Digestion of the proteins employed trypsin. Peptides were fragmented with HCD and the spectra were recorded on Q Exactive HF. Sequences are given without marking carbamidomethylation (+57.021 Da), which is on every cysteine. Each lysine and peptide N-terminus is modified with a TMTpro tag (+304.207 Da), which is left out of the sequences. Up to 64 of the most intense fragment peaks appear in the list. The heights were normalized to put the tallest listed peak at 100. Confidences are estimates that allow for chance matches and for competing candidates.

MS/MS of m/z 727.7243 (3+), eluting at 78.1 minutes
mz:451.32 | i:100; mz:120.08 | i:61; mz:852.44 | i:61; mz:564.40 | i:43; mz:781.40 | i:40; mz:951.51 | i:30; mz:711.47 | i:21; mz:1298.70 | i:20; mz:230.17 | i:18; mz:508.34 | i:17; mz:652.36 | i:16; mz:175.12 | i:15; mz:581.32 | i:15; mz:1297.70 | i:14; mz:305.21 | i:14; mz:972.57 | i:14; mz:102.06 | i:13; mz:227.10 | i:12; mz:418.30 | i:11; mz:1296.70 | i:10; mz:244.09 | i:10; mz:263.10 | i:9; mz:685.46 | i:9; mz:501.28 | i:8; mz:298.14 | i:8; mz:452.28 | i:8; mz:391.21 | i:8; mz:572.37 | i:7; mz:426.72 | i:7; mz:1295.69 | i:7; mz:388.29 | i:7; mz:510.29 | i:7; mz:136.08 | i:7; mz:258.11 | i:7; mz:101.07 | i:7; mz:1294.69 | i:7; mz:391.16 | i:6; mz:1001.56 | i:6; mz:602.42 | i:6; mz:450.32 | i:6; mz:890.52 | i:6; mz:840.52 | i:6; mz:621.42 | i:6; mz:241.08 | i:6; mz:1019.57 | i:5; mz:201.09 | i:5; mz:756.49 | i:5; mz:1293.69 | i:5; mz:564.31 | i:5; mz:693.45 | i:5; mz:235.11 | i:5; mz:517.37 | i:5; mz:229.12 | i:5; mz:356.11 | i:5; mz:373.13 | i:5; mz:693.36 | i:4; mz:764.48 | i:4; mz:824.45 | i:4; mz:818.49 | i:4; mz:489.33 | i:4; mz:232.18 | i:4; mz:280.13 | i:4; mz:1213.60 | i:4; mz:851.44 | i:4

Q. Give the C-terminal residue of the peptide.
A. K = lysine.

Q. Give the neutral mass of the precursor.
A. Using (m/z − 1.00728) × 3, the mass is 2180.151 Da.

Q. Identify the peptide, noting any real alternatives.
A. FEAEAVFDQEFIK
Confidence: 0.99
Other contenders: none in contention

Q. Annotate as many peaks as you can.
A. 101.07 (imm Q), 102.06 (imm E), 120.08 (imm F), 201.09 (EA internal), 235.11 (FD-CO internal), 244.09 (DQ internal), 258.11 (QE internal), 263.10 (FD internal), 305.21 (tag ion), 373.13 (DQE internal), 391.16 (FDQ internal), 451.32 (y1), 452.28 (b1), 564.40 (y2), 581.32 (b2), 652.36 (b3), 711.47 (y3), 781.40 (b4), 824.45 (a5), 840.52 (y4), 852.44 (b5), 951.51 (b6), 1213.60 (b8)

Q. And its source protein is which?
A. 2-Cys peroxiredoxin BAS1, chloroplastic (BAS1, Q96291), residues 82 to 94 (shared; other genes: 5).

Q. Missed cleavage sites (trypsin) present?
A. No missed sites.

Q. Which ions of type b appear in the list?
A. b1, b2, b3, b4, b5, b6 and b8.

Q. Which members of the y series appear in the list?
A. y1, y2, y3 and y4.